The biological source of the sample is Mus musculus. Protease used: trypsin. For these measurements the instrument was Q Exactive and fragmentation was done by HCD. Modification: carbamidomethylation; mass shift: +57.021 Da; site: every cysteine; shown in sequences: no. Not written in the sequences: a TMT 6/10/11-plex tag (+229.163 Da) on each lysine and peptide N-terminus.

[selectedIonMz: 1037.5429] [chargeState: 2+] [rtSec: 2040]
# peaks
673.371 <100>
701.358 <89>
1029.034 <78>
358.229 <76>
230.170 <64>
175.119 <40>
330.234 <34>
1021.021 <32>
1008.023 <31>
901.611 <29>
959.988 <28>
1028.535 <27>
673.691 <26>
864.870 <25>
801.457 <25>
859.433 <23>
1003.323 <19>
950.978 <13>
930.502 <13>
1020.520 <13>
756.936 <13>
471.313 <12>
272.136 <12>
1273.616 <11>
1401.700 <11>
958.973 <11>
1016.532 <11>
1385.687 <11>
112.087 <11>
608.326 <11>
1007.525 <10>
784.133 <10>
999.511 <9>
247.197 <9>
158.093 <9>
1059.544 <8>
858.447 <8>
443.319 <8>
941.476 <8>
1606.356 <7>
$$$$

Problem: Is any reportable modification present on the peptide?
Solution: The answer is no.

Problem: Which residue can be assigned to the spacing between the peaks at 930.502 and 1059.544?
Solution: The gap equals 129.042 and corresponds to glutamate (E), which has a residue mass of 129.043.

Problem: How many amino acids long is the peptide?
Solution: It contains 16 residues.

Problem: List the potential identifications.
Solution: QISDGEREELNLTANR (0.99)

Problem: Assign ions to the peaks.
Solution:
  112.09 Imm-R-NH3
  158.09 y1-NH3
  175.12 y1
  230.17 whole tag
  272.14 y2-NH3
  330.23 a1
  358.23 b1
  443.32 a2
  471.31 b2
  608.33 y10 2+
  673.37 b4
  701.36 y12 2+
  801.46 y7
  859.43 b6
  930.50 y8
  941.48 b15-H2O 2+
  1028.54 p-H2O 2+
  1029.03 p-NH3 2+
  1059.54 y9
  1273.62 b9
  1401.70 y12

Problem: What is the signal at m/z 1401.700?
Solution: m/z 1401.700 is assigned as y12, that is, the last 12 residues (GEREELNLTANR), charge 1+.

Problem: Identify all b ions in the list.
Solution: b1, b2, b4, b6 and b9.